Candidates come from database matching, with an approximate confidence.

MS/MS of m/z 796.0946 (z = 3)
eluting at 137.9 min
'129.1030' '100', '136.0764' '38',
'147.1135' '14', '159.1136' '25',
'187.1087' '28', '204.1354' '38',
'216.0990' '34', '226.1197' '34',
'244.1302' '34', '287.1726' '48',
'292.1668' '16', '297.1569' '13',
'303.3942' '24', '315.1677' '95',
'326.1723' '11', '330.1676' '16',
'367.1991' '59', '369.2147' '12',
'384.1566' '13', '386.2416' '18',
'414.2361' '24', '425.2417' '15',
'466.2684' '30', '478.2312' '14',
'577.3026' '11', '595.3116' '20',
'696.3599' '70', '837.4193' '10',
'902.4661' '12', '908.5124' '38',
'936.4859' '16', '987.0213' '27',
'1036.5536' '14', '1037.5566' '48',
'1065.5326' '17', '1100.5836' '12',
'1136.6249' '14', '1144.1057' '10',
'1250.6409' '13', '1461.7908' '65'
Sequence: VSGAVYGYKPDLVELVTEVYGK
Reliability: confident, 99%
Close rivals: nothing close
Modified residues: none; Molecular formula: C111H172N24O34; Calculated mass: 2385.2468 Da; Mass error: +6.4 ppm; Cleavages seen: 16 of 21; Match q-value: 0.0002; Protein: Sphingosine-1-phosphate lyase (Sply, Q9V7Y2); Location: 133-154; Taxon: Drosophila melanogaster; Measured neutral mass: 2385.262 Da; Order taken from the database: G7-K9, P10-L12, L15-V16
Peak labels: 147.1135 y_1, 204.1354 y_2, 367.1991 y_3, 466.2684 y_4, 595.3116 y_5, 696.3599 y_6, 908.5124 y_8, 1037.5566 y_9, 1136.6249 y_10, 1461.7908 y_13, 987.0213 y_17^2, 1036.5536 y_18^2, 1100.5836 y_20^2, 1144.1057 y_21^2, 187.1087 b_2, 244.1302 b_3, 315.1677 b_4, 414.2361 b_5, 577.3026 b_6, 1250.6409 b_12, 129.1030 y_1-H2O, 226.1197 b_3-H2O, 297.1569 b_4-H2O, 159.1136 a_2, 287.1726 a_4, 386.2416 a_5, 216.0990 internal SGA, 292.1668 internal YK, 326.1723 internal PDL, 330.1676 internal VTE, 384.1566 internal YGY, 425.2417 internal PDLV, 136.0764 imm. Y

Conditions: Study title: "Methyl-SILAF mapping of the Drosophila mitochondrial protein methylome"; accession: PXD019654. The sample was sourced from Drosophila melanogaster. Proteins were proteolysed with trypsin. How were the ions fragmented? By HCD.